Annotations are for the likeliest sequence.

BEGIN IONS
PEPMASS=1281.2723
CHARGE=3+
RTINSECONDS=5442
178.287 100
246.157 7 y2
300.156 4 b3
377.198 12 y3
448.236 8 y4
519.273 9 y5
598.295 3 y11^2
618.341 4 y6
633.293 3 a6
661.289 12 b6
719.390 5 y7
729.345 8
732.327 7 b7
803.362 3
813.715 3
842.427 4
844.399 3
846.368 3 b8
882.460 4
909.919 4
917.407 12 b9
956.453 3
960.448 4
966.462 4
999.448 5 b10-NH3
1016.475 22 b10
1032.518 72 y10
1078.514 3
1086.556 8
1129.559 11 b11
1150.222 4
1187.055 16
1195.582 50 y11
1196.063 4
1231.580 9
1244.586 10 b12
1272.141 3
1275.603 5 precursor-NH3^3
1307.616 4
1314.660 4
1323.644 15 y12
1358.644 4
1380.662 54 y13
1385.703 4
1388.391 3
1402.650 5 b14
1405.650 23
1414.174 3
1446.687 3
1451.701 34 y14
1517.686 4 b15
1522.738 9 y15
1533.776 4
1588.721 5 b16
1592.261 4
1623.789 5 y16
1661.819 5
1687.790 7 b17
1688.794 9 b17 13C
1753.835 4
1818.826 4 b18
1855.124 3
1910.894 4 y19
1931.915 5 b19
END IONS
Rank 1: AEVM(ox)DVANAVLDGTDAVMLSAETAAGQYPSETVAAMAR
Confidence: high, 99%
Alternative assignments: none found
Cleavages seen: 27 of 37
Source protein: Pyruvate kinase II (pykA, P21599)
Position in protein: 299-336
Protein's organism: Escherichia coli
Observed mass: 3840.795 Da
Order taken from the database: A1-V3, M4-V6, G13-T14, S20-E22, P29-E31, A37-R38

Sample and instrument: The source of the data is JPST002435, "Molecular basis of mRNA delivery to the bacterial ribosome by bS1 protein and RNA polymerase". The sample comes from Escherichia coli. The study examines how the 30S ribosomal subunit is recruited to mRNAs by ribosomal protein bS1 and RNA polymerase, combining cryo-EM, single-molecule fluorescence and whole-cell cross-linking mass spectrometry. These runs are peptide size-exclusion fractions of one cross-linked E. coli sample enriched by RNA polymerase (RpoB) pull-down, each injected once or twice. Conditions of this sample: fraction: peptide SEC fraction 6. Proteins were cut into peptides with trypsin. Fragmentation by HCD; spectra measured on Orbitrap Fusion Lumos.